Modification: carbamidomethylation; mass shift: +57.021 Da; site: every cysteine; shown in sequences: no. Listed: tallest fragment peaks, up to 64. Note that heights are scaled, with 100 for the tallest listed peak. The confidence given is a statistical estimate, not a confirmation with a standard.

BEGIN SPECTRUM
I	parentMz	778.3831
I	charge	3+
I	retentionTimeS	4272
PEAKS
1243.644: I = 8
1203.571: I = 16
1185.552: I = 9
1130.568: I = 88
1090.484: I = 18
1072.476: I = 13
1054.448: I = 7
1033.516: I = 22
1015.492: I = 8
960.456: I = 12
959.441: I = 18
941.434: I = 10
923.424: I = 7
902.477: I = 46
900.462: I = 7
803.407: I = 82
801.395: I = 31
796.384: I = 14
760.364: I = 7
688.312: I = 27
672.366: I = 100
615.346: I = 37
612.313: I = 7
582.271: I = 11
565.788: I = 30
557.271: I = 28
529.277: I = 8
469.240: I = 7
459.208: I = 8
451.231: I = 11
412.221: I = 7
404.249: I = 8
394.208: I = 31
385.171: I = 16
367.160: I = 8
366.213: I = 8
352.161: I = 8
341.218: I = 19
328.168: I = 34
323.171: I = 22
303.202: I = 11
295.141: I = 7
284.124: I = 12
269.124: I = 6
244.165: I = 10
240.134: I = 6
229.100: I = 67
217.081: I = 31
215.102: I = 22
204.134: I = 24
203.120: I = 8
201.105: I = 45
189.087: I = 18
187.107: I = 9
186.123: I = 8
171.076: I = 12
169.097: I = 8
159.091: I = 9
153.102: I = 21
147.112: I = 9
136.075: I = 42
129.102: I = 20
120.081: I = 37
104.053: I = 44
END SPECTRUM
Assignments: 147.112 y1 +K, 204.134 y2 +G, 303.202 y3 +V, 404.249 y4 +T, 615.346 y6 +PN, 672.366 y7 +G, 803.407 y8 +M, 902.477 y9 +V, 1033.516 y10 +M, 1130.568 y11 +P, 565.788 y11²⁺, 1243.644 y12 +L, 215.102 b2 +VD, 796.384 b9, 959.441 b10 +Y, 1090.484 b11 +M, 1203.571 b12 +L, 129.102 y1-H2O, 186.123 y2-H2O, 557.271 y11-NH3²⁺, 284.124 b3-H2O, 385.171 b4-H2O, 941.434 b10-H2O, 1072.476 b11-H2O, 1185.552 b12-H2O, 187.107 a2, 169.097 int PA, 171.076 int ST-H2O, 189.087 int ST, 201.105 int PM-CO, 229.100 int PM, 240.134 int PAA, 269.124 int GPN, 323.171 int PGPA, 328.168 int PMV, 394.208 int PGPAA, 412.221 int PNTV, 459.208 int PMVM, 469.240 int PNTVG, 104.053 imm. M, 136.075 imm. Y
What it could be:
#1 VDSTPGPAAYMLPMVMGPNTVGK | confident
PTMs: none | Theoretical neutral mass: 2332.1265 Da | Protein match: Ciliary microtubule associated protein 1A (CIMAP1A, Q96PU9) | Residues: 133-155 | Taxon: Homo sapiens | Stretches of unproven order: V1-D2, S3-A9, P18-N19

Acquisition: The sample was obtained from Homo sapiens. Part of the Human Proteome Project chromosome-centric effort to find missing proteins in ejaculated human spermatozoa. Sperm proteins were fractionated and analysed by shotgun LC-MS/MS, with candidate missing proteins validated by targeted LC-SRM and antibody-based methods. Conditions of this sample: material: ejaculated spermatozoa. Digestion enzyme: trypsin. Ions fragmented via HCD.